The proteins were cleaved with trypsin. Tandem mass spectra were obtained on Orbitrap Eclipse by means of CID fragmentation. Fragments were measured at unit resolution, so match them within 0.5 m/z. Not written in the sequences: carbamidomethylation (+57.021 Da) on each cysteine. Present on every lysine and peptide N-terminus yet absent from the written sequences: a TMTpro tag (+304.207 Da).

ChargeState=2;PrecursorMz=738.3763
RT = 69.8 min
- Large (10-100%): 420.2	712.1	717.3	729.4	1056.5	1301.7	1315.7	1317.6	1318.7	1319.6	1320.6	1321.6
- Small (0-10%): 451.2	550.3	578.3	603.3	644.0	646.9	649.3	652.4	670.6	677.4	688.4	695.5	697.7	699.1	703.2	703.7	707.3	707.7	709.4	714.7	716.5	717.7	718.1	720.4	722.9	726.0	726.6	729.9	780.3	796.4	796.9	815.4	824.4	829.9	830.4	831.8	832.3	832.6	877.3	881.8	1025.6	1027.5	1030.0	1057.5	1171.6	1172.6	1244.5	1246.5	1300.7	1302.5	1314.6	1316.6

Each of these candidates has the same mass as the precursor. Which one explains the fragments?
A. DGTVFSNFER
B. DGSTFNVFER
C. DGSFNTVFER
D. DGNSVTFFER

Choice A, DGTVFSNFER.

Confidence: secure, 99%
Annotation: b1 (420.2), y3 (451.2), a3 (550.3), b3 (578.3), a4 (649.3), y5 (652.4), b4 (677.4), p-H2O++ (729.4), b5 (824.4), b7 (1025.6), y9 (1056.5), y9 isotope (1057.5), b8 (1172.6), b9 (1301.7), b9 isotope (1302.5)